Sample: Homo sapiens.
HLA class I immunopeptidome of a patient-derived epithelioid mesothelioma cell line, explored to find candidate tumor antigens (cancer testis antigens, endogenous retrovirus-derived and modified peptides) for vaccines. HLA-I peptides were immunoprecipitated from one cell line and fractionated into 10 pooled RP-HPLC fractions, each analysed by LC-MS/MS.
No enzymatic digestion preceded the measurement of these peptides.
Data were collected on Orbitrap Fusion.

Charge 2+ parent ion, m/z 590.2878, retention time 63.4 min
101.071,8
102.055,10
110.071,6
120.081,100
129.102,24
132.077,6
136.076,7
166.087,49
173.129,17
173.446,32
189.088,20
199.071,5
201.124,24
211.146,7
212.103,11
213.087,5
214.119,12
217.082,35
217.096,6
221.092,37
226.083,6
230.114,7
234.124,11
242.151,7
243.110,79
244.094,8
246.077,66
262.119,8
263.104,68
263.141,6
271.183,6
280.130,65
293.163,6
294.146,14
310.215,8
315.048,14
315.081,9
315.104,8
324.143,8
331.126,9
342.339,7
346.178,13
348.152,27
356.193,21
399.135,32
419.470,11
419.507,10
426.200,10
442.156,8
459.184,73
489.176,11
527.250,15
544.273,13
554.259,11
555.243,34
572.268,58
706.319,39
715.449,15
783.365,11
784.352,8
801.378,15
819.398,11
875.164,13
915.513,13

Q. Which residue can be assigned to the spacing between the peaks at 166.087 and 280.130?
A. Measured gap 114.043 versus residue mass 114.043: a match to asparagine (N).

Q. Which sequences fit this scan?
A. {"SENQLQTVNF": "near certain"}

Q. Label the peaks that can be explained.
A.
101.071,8 [immonium Q]
102.055,10 [immonium E]
110.071,6 [?]
120.081,100 [immonium F]
129.102,24 [?]
132.077,6 [?]
136.076,7 [?]
166.087,49 [y1]
173.129,17 [int(TV-CO)]
173.446,32 [?]
189.088,20 [a2]
199.071,5 [b2-H2O]
201.124,24 [int(TV)]
211.146,7 [?]
212.103,11 [int(QT-H2O)]
213.087,5 [?]
214.119,12 [int(VN)]
217.082,35 [b2]
217.096,6 [?]
221.092,37 [?]
226.083,6 [int(EN-H2O)]
230.114,7 [int(QT)]
234.124,11 [?]
242.151,7 [int(QL)]
243.110,79 [int(NQ)]
244.094,8 [int(EN)]
246.077,66 [?]
262.119,8 [y2-H2O]
263.104,68 [y2-NH3]
263.141,6 [?]
271.183,6 [?]
280.130,65 [y2]
293.163,6 [?]
294.146,14 [?]
310.215,8 [?]
315.048,14 [?]
315.081,9 [?]
315.104,8 [?]
324.143,8 [?]
331.126,9 [b3]
342.339,7 [?]
346.178,13 [?]
348.152,27 [?]
356.193,21 [int(NQL)]
399.135,32 [?]
419.470,11 [?]
419.507,10 [?]
426.200,10 [?]
442.156,8 [b4-NH3]
459.184,73 [b4]
489.176,11 [?]
527.250,15 [?]
544.273,13 [a5]
554.259,11 [b5-H2O]
555.243,34 [b5-NH3]
572.268,58 [b5]
706.319,39 [?]
715.449,15 [?]
783.365,11 [b7-H2O]
784.352,8 [b7-NH3]
801.378,15 [b7]
819.398,11 [?]
875.164,13 [?]
915.513,13 [?]